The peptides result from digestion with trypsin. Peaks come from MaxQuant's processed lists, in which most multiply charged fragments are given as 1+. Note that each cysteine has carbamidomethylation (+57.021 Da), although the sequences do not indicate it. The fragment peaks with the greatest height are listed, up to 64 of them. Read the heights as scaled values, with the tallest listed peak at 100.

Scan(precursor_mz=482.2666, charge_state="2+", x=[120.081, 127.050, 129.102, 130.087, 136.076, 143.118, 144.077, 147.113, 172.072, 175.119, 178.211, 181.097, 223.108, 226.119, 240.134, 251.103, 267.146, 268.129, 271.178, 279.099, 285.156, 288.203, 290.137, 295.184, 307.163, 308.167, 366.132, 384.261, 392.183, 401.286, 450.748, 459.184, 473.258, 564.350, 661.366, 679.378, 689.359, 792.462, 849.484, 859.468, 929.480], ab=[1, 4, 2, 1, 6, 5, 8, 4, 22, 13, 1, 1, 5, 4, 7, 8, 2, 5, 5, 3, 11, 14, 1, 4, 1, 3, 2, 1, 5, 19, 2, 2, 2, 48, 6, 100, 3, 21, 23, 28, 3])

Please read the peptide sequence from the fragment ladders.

Charge 2+ and m/z 482.2666 put the neutral mass of the precursor at 962.519 Da.

y fragments, read from the C-terminus, starting with one water and one proton (19.018):
y1 175.119: +156.101 = R
y2 288.203: +113.084 = L/I
y3 401.286: +113.083 = L/I
y4 564.350: +163.064 = Y
y5 679.378: +115.028 = D
y6 792.462: +113.084 = L/I
y7 849.484: +57.022 = G
Taking the last y ion from MH+ leaves 114.04 = N

b ions read from the N-terminal end; the starting point is a proton (1.007):
b2 172.072: +171.065 = tentatively G + N, order unknown
b3 285.156: +113.084 = L/I

So the match is NGLDYIIR, and its mass works out to 962.519 Da. Caveat: nothing in these steps tells L from I.

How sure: 0.99
Peak assignments: {"y1": 175.12, "y2": 288.20, "y3": 401.29, "y4": 564.35, "y5": 679.38, "y6": 792.46, "y7": 849.48, "b2": 172.07, "b3": 285.16, "y2-NH3": 271.18, "y3-NH3": 384.26, "y5-H2O": 661.37, "b3-H2O": 267.15, "b3-NH3": 268.13, "a2": 144.08, "parent-H2O++": 473.26, "internal-DY-CO": 251.10, "internal-DY": 279.10, "internal-LDY": 392.18, "immonium Y": 136.08}